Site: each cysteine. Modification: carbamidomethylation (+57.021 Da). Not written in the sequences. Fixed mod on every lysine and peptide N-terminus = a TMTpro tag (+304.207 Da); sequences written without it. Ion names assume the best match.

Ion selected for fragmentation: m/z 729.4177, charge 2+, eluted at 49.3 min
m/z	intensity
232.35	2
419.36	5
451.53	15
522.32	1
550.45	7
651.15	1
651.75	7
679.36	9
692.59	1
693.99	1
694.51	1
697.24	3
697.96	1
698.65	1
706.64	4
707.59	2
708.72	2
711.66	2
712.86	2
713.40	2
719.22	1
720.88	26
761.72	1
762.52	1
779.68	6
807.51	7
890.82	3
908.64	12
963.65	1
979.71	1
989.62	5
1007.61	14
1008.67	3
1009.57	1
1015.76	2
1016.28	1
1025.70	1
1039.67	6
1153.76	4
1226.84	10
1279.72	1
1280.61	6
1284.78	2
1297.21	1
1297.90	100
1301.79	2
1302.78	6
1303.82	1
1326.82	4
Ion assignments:
y_1	451.53
y_4	779.68
y_5	908.64
y_6	1039.67
b_1	419.36
b_3	679.36
b_4	807.51
b_6	1007.61
b_6-18	989.62
b_6 iso1	1008.67
Interpretation: NMEQTVK (prob. 0.99)
Modifications: only the fixed ones; Precursor mass error: +0.2 ppm; Share of listed intensity explained: 27%; Bond coverage: 5 of 6; Measured neutral mass: 1456.821 Da; Residues the ladder does not order: T5-V6

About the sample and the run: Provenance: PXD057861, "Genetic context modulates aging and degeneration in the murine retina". Organism(s): Mus musculus. Proteolysis was carried out with trypsin. How were the spectra acquired? On Orbitrap Eclipse, using CID. MS2 resolution: low (0.5 m/z tolerance).